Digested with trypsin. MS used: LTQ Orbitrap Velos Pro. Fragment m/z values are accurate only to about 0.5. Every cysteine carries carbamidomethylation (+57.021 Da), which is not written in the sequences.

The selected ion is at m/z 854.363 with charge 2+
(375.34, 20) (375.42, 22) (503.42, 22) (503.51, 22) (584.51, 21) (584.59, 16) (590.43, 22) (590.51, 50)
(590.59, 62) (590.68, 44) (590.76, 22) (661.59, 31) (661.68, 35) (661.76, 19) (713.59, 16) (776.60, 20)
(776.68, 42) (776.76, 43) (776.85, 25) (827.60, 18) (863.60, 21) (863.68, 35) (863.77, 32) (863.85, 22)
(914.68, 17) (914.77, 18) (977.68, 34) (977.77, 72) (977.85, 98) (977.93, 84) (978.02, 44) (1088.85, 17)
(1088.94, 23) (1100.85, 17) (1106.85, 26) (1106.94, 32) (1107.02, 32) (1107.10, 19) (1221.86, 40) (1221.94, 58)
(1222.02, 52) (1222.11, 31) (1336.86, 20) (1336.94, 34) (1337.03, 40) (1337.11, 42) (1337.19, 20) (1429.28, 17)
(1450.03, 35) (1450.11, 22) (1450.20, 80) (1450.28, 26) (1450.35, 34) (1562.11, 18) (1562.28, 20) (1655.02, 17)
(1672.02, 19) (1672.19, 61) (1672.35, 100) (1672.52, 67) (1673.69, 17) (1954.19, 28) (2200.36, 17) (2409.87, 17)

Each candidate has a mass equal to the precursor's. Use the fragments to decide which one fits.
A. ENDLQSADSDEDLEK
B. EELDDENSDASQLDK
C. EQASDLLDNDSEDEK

The answer is EELDDENSDASQLDK, option B.

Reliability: 0.99
Peak identities: {"y3": 375.42, "y4": 503.51, "b5-H2O": 584.51, "y5": 590.59, "y6": 661.68, "b6-H2O": 713.59, "y7": 776.76, "b7-H2O": 827.60, "y8": 863.68, "b8-H2O": 914.77, "y9": 977.85, "y10-H2O": 1088.94, "b10-H2O": 1100.85, "y10": 1106.94, "y11": 1221.94, "y12": 1337.03, "y13": 1450.03, "b14 or y14-NH3": 1562.11}